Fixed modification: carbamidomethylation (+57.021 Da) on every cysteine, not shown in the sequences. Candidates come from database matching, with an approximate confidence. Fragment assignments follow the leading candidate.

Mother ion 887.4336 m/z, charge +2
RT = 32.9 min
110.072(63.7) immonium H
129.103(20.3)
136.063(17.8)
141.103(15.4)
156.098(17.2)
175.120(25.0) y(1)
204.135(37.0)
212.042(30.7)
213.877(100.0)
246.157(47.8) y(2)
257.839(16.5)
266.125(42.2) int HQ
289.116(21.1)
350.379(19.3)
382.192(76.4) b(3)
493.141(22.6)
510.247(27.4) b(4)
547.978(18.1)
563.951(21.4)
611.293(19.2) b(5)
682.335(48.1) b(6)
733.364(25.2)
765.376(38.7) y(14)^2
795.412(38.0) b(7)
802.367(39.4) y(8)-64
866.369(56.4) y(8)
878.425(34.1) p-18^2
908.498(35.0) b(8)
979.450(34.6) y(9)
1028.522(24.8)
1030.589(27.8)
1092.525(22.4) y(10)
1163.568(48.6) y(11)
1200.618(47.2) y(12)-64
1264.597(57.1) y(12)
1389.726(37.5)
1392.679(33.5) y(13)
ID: LMHQTALLGTAM(ox)EDAR
Posterior probability: 99%
Chemical formula: C73H124N22O25S2
Theoretical neutral mass: 1772.8549 Da
Mass error: -1.3 ppm
Cleavages seen: 9 of 15
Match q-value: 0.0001
From protein: thioredoxin-disulfide reductase (NADPH) (txnrd3, A0A8M1PCD1)
Neutral mass: 1772.853 Da
Order not fixed by the main ion series: L1-M2, G9-D14

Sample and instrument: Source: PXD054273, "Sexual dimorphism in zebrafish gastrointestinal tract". Sample origin: Danio rerio. Experimental condition: material: gastrointestinal tract. For digestion, trypsin was used. Peptides were fragmented with HCD and the spectra were recorded on Q Exactive HF.